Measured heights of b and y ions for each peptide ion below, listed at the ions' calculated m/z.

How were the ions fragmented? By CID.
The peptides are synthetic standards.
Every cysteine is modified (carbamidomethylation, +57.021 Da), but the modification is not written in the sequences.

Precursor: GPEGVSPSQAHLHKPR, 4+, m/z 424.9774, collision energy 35
155.081;13 (b2)
272.172;4 (y2)
284.124;17 (b3)
325.708;2 (y5(2+))
341.146;4 (b4)
358.537;4 (y9(3+))
390.888;100 (y10(3+))
394.238;6 (y6(2+))
400.267;4 (y3)
429.756;4 (y7(2+))
440.214;15 (b5)
452.921;6 (y12(3+))
471.928;32 (y13(3+))
493.786;19 (y8(2+))
514.943;11 (y14(3+))
527.246;6 (b6)
537.326;40 (y4)
585.828;64 (y10(2+))
629.344;15 (y11(2+))
650.410;2 (y5)

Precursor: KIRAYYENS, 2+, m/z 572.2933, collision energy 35
220.093;8 (y2)
235.166;2 (b4(2+))
242.186;2 (b2)
349.135;2 (y3)
398.287;14 (b3)
451.704;3 (y7(2+))
462.751;30 (b7(2+))
469.325;4 (b4)
508.246;9 (y8(2+))
512.199;22 (y4)
519.772;100 (b8(2+))
632.388;20 (b5)
675.262;2 (y5)
746.299;8 (y6)
795.451;22 (b6)
902.400;11 (y7)
924.494;47 (b7)
1015.484;13 (y8)
1038.537;2 (b8)

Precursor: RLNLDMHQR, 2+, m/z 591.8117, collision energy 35
175.119;4 (y1)
286.142;2 (y4(2+))
303.178;2 (y2)
384.235;2 (b3)
440.236;7 (y3)
497.319;4 (b4)
504.756;10 (b8(2+))
513.761;5 (y8(2+))
571.277;100 (y4)
612.346;93 (b5)
686.304;4 (y5)
743.387;5 (b6)
799.388;2 (y6)
880.446;10 (b7)
913.431;4 (y7)
1008.504;13 (b8)
1026.515;10 (y8)

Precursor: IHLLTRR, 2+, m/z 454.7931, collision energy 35
175.119;54 (y1)
251.150;94 (b2)
273.180;3 (y4(2+))
329.722;17 (y5(2+))
331.220;8 (y2)
364.234;49 (b3)
398.251;100 (y6(2+))
432.268;41 (y3)
477.318;6 (b4)
545.352;24 (y4)
578.366;4 (b5)
658.436;55 (y5)
734.467;55 (b6)

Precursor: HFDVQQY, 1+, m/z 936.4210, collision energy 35
285.135;11 (b2)
310.140;3 (y2)
400.162;21 (b3)
438.198;3 (y3)
499.230;47 (b4)
537.267;2 (y4)
627.289;67 (b5)
652.294;3 (y5)
755.347;100 (b6)
799.362;6 (y6)

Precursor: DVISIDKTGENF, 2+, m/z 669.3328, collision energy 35
215.103;12 (b2)
280.129;13 (y2)
328.187;21 (b3)
409.172;2 (y3)
415.219;14 (b4)
462.227;2 (y8(2+))
466.193;6 (y4)
528.303;9 (b5)
529.772;3 (b10(2+))
562.285;71 (y10(2+))
567.241;16 (y5)
586.793;21 (b11(2+))
611.819;1 (y11(2+))
643.330;16 (b6)
695.336;17 (y6)
771.425;10 (b7)
810.363;100 (y7)
872.472;16 (b8)
923.447;30 (y8)
929.494;9 (b9)
1010.479;79 (y9)
1058.536;35 (b10)
1123.563;12 (y10)
1172.579;6 (b11)

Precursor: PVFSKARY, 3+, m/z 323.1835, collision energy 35
169.595;3 (y2(2+))
182.081;2 (y1)
197.128;19 (b2)
205.113;5 (y3(2+))
269.161;28 (y4(2+))
280.166;6 (b5(2+))
312.677;10 (y5(2+))
338.182;5 (y2)
344.197;6 (b3)
386.211;100 (y6(2+))
393.735;4 (b7(2+))
409.219;42 (y3)
431.229;6 (b4)
435.745;80 (y7(2+))
537.314;4 (y4)
559.324;2 (b5)
624.346;5 (y5)

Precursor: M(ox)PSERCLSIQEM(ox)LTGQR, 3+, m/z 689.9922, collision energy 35
245.095;12 (b2)
303.178;12 (y2)
309.139;4 (b5(2+))
332.127;15 (b3)
360.199;42 (y3)
361.187;12 (y6(2+))
389.155;8 (b6(2+))
445.697;15 (b7(2+))
461.247;65 (y4)
489.737;27 (y8(2+))
545.755;27 (b9(2+))
546.279;23 (y9(2+))
574.331;46 (y5)
589.795;19 (y10(2+))
609.784;58 (b10(2+))
617.271;19 (b5)
646.337;58 (y11(2+))
674.305;100 (b11(2+))
721.366;50 (y6)
726.353;15 (y12(2+))
747.823;58 (b12(2+))
777.302;23 (b6)
804.365;54 (b13(2+))
850.409;65 (y7)
854.889;58 (b14(2+))
883.400;27 (b15(2+))
890.386;81 (b7)
912.441;50 (y15(2+))
947.429;27 (b16(2+))
960.967;27 (y16(2+))
977.418;27 (b8)
978.467;62 (y8)
1090.502;27 (b9)
1091.551;23 (y9)
1178.583;12 (y10)
1218.561;8 (b10)
1347.603;4 (b11)

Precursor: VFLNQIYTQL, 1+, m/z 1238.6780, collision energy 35
474.271;1 (b4)
602.330;11 (b5)
637.356;5 (y5)
715.414;41 (b6)
765.414;9 (y6)
878.477;28 (b7)
879.457;8 (y7)
979.525;21 (b8)
992.541;8 (y8)
1107.583;100 (b9)

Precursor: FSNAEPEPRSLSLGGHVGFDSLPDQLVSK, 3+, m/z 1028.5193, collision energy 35
333.213;4 (y3)
349.151;1 (b3)
420.188;8 (b4)
446.297;5 (y4)
514.743;3 (b9(2+))
549.230;17 (b5)
551.293;9 (y10(2+))
558.259;7 (b10(2+))
574.356;23 (y5)
614.801;9 (b11(2+))
624.827;7 (y11(2+))
646.283;4 (b6)
653.338;4 (y12(2+))
658.318;4 (b12(2+))
689.383;11 (y6)
702.872;4 (y13(2+))
714.859;8 (b13(2+))
743.370;3 (b14(2+))
771.402;17 (y14(2+))
771.881;7 (b15(2+))
775.326;16 (b7)
786.436;56 (y7)
799.912;9 (y15(2+))
828.423;20 (y16(2+))
840.410;100 (b16(2+))
872.378;15 (b8)
884.965;19 (y17(2+))
889.945;79 (b17(2+))
899.520;21 (y8)
918.455;48 (b18(2+))
928.481;15 (y18(2+))
985.023;45 (y19(2+))
986.552;71 (y9)
991.990;23 (b19(2+))
1049.503;37 (b20(2+))
1093.019;15 (b21(2+))
1101.579;21 (y10)
1106.590;9 (y21(2+))
1115.512;8 (b10)
1149.561;75 (b22(2+))
1155.116;17 (y22(2+))
1198.088;11 (b23(2+))
1219.637;15 (y23(2+))
1228.596;17 (b11)
1248.647;23 (y11)
1255.601;61 (b24(2+))
1268.164;69 (y24(2+))
1305.668;92 (y12)
1315.628;12 (b12)
1319.630;37 (b25(2+))
1332.685;9 (y25(2+))
1368.204;9 (y26(2+))
1376.172;33 (b26(2+))
1404.737;29 (y13)
1425.707;72 (b27(2+))
1428.712;15 (b13)
1469.223;13 (b28(2+))
1485.733;9 (b14)
1542.755;12 (b15)
1598.817;4 (y15)
1655.839;4 (y16)
1679.814;7 (b16)
1768.923;1 (y17)
1778.882;4 (b17)

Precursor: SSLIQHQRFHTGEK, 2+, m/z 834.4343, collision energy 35
288.155;6 (b3)
333.177;5 (y3)
401.239;4 (b4)
434.225;18 (y4)
529.298;2 (b5)
549.296;1 (b9(2+))
570.289;4 (y9(2+))
571.283;9 (y5)
617.826;18 (b10(2+))
634.318;7 (y10(2+))
666.357;12 (b6)
668.349;8 (b11(2+))
690.860;10 (y11(2+))
696.860;7 (b12(2+))
718.352;12 (y6)
747.402;16 (y12(2+))
761.381;100 (b13(2+))
790.918;3 (y13(2+))
794.416;12 (b7)
874.453;18 (y7)
950.517;16 (b8)
1002.512;18 (y8)
1097.585;20 (b9)
1139.570;27 (y9)
1234.644;34 (b10)
1267.629;11 (y10)
1335.692;3 (b11)
1392.713;1 (b12)

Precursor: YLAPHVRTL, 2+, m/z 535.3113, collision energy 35
233.150;1 (y2)
277.155;52 (b2)
313.193;59 (y5(2+))
348.192;21 (b3)
361.719;77 (y6(2+))
389.251;15 (y3)
397.238;65 (y7(2+))
419.240;3 (b7(2+))
453.780;11 (y8(2+))
469.764;18 (b8(2+))
488.319;16 (y4)
582.303;4 (b5)
625.378;10 (y5)
681.372;8 (b6)
722.431;100 (y6)
793.468;40 (y7)
837.473;2 (b7)

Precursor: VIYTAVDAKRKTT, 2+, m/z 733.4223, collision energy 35
213.160;3 (b2)
349.208;6 (y3)
352.724;3 (y6(2+))
376.223;6 (b3)
410.238;1 (y7(2+))
459.772;4 (y8(2+))
477.271;7 (b4)
495.291;12 (y9(2+))
505.309;30 (y4)
545.814;36 (y10(2+))
548.308;18 (b5)
559.322;7 (b10(2+))
623.369;84 (b11(2+))
627.346;100 (y11(2+))
633.404;20 (y5)
647.376;11 (b6)
673.893;46 (b12(2+))
683.888;29 (y12(2+))
704.441;80 (y6)
762.403;9 (b7)
819.468;75 (y7)
833.440;5 (b8)
918.537;69 (y8)
961.535;2 (b9)
989.574;37 (y9)
1090.621;31 (y10)
1117.636;15 (b10)
1245.731;2 (b11)
1253.685;28 (y11)